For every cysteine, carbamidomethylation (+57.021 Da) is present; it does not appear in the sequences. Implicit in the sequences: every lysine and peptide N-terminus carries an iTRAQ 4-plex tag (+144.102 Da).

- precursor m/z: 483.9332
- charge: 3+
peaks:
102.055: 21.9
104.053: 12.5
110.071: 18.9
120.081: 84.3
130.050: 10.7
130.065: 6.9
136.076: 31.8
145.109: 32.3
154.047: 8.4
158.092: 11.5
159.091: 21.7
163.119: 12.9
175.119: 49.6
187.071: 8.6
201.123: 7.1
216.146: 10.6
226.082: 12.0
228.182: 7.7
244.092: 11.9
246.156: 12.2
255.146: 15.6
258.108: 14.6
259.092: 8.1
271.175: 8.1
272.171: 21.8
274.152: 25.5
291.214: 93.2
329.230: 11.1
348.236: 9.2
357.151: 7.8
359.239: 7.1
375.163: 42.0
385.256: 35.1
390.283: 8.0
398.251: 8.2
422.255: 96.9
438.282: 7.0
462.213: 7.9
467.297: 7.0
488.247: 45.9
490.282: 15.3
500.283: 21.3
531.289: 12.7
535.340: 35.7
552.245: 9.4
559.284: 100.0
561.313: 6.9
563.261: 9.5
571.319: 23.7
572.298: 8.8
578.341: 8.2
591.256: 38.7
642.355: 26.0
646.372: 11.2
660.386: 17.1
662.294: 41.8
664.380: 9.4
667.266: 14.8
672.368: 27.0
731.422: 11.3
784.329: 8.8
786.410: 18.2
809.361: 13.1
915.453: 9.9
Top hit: N[Deamidated]DIAINELMK, 0.98
Mods: deamidation on N1
Chemical formula: C57[13C]6H108N14[15N]2O20S
Precursor error: -0.7 ppm
Cleavages seen: 8 of 9
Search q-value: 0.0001
Protein match: 26S proteasome non-ATPase regulatory subunit 7 (Psmd7, P26516)
Position in protein: 104-113
Species: Mus musculus
Order not shown by the fragments: N1-D2
Ion assignments:
291.214,y1
422.255,y2
535.340,y3
664.380,y4
375.163,b2
488.247,b3
559.284,b4
672.368,b5
786.410,b6
915.453,b7
646.372,y4-H2O
357.151,b2-H2O
531.289,a4
102.055,Imm-E
104.053,Imm-M
145.109,tag ion

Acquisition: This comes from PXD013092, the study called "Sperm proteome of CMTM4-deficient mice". Source species: Mus musculus. Sample details: material: sperm; itraq mix: Cmtm4 knockout and wild type. Digest: trypsin. Spectra were acquired on Q Exactive.